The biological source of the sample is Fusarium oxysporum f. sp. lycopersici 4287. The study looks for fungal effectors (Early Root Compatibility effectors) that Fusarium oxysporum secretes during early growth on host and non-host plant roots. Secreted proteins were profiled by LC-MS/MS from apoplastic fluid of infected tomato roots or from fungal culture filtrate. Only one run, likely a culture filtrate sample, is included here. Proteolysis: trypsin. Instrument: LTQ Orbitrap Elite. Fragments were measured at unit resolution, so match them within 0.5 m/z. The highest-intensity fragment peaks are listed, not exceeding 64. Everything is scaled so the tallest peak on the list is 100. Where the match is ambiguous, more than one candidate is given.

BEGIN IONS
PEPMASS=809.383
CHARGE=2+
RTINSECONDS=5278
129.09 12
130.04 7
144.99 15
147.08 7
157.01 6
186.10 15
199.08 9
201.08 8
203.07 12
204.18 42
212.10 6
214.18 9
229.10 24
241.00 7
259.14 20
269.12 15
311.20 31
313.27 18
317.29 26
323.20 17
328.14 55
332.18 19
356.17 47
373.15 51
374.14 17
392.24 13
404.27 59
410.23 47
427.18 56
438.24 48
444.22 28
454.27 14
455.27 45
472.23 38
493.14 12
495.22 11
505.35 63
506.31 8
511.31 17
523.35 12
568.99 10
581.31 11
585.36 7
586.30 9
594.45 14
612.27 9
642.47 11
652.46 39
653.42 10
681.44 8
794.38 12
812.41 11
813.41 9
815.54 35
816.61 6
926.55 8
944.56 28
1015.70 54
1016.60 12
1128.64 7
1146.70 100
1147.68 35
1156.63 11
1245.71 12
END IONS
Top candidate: SGNNVMAEYFTSLGK (prob. 99%)
Elemental formula: C70H108N18O24S
Bond coverage: 13 of 14
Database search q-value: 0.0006
Protein: Uncharacterized protein (FOXG_17014, A0A0J9WBF3)
Location: 176-190
Taxon: Fusarium oxysporum
Stretches of unproven order: S1-G2
What each peak is: y1-H2O at 129.09; b2 at 144.99; y1 at 147.08; y2-H2O at 186.10; y2 at 204.18; b3 at 259.14; y3 at 317.29; b4-NH3 at 356.17; b4 at 373.15; b4 M+1 at 374.14; y4 at 404.27; a5 at 444.22; b5-H2O at 454.27; b5-NH3 at 455.27; b5 at 472.23; y5 at 505.35; y5 M+1 at 506.31; b6-H2O at 585.36; b6-NH3 at 586.30; y6 at 652.46; y6 M+1 at 653.42; y7 at 815.54; y7 M+1 at 816.61; y8-H2O at 926.55; y8 at 944.56; y9 at 1015.70; y9 M+1 at 1016.60; y10-H2O at 1128.64; y10 at 1146.70; y10 M+1 at 1147.68; y11 at 1245.71